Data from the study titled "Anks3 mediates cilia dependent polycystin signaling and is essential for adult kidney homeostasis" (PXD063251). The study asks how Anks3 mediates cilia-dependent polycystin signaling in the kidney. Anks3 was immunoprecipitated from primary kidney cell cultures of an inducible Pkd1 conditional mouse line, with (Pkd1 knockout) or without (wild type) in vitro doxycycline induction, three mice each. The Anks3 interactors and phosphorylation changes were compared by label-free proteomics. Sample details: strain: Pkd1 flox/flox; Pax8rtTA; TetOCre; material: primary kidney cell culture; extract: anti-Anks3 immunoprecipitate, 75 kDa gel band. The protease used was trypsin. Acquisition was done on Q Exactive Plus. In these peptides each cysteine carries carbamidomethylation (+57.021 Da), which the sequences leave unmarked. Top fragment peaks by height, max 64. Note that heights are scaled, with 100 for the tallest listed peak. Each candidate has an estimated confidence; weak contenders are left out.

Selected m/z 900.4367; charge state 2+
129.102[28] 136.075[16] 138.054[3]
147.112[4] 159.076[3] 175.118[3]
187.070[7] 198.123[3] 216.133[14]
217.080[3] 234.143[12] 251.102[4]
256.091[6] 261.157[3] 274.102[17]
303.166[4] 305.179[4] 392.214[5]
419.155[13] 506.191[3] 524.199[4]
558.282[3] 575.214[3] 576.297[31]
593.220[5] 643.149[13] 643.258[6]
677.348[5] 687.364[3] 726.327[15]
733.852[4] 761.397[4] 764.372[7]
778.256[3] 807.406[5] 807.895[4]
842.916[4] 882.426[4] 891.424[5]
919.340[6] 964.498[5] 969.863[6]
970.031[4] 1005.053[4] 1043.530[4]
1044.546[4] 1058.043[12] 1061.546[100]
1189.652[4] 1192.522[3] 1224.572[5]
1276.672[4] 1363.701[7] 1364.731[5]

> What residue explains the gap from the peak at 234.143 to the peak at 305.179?
The interval measures 71.036 and matches alanine (A), residue mass 71.037.

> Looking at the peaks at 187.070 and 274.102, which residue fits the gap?
The gap is 87.032, which matches serine (S), residue mass 87.032.

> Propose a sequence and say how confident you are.
- DASYSSKPSLSTPSSASK (99%)

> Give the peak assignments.
129.10,y1-H2O
136.08,Y immonium
147.11,y1
159.08,a2
187.07,b2
216.13,y2-H2O
234.14,y2
251.10,int SY
256.09,b3-H2O
274.10,b3
303.17,int SSK
305.18,y3
392.21,y4
419.16,b4-H2O
506.19,b5-H2O
524.20,b5
558.28,y6-H2O
576.30,y6
593.22,b6-H2O
677.35,y7
764.37,y8
807.41,y16(2+)
842.92,y17(2+)
891.42,parent-H2O(2+)
964.50,y10
1043.53,y11-H2O
1061.55,y11
1189.65,y12
1224.57,b12
1276.67,y13
1363.70,y14

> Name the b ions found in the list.
b2, b3, b5 and b12.

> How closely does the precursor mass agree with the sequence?
Using the theoretical m/z of 900.4365, one obtains an error of +0.2 ppm.

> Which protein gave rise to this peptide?
CD2-associated protein (Cd2ap, B2RRE8), residues 538 to 555.